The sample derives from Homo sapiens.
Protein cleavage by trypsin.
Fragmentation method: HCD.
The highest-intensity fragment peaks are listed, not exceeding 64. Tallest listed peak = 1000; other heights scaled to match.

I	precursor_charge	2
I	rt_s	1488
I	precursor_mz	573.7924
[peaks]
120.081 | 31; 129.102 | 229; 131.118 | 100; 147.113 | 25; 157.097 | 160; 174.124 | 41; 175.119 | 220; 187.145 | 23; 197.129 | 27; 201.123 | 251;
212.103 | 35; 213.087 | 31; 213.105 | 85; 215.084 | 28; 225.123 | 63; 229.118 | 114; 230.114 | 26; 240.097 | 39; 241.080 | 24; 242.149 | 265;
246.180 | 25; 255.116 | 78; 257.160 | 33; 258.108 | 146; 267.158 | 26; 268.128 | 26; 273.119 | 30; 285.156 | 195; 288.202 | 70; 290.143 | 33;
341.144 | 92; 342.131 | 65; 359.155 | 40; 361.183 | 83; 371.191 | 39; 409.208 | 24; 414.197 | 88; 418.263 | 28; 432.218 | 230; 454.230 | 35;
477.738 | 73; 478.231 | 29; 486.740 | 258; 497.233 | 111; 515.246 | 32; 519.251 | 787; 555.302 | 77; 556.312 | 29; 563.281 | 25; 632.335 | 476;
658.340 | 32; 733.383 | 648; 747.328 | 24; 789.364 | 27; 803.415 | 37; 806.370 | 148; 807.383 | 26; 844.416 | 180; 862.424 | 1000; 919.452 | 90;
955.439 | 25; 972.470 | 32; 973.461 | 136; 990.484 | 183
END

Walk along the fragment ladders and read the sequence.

The precursor appears at m/z 573.7924 with charge 2+; its neutral mass is 1145.570 Da.

y ions read from the C-terminal end; the starting point is water plus a proton (19.018):
y1 175.119: +156.101 = R
y2 290.143: +115.024 = D
y3 361.183: +71.040 = A
y4 432.218: +71.035 = A
y5 519.251: +87.033 = S
y6 632.335: +113.084 = L/I
y7 733.383: +101.048 = T
y8 862.424: +129.041 = E
y9 990.484: +128.060 = Q
Remainder from the last y ion to MH+: 156.09 = possibly R, or G + V (order not shown)

With a proton (1.007) as the starting point, the b ladder from the N-terminus reads:
b ion 157.097: +156.090 = possibly R, or G + V (order not shown)
b ion 285.156: +128.059 = Q
b ion 414.197: +129.041 = E
b ion 515.246: +101.049 = T
b ion 972.470: +457.224 = an open gap
Gap between the last b ion and the whole peptide (MH+, less water): 156.10 = R

These steps get as far as [156.090 Da]QETLSAADR, leaving the gaps open. Read L as L or I.

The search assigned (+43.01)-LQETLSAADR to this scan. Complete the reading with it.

156.090 Da is (+43.01)-L, whose residues add up to 156.090.
The peptide's calculated mass is 1145.568 Da.

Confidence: 99%
Peak identities: a1 (129.102); b1 (157.097); y1 (175.119); int(LS) (201.123); int(SAA-H2O) (212.103); int(SAA) (230.114); int(QE-H2O) (240.097); a2 (257.160); int(QE) (258.108); b2-NH3 (268.128); y2-NH3 (273.119); b2 (285.156); y2 (290.143); int(QET-H2O) (341.144); int(QET) (359.155); y3 (361.183); b3 (414.197); y4 (432.218); y9-H2O(2+) (486.740); b4-H2O (497.233); b4 (515.246); y5 (519.251); y6 (632.335); y7 (733.383); y8-H2O (844.416); y8 (862.424); b9-NH3 (955.439); b9 (972.470); y9-NH3 (973.461); y9 (990.484)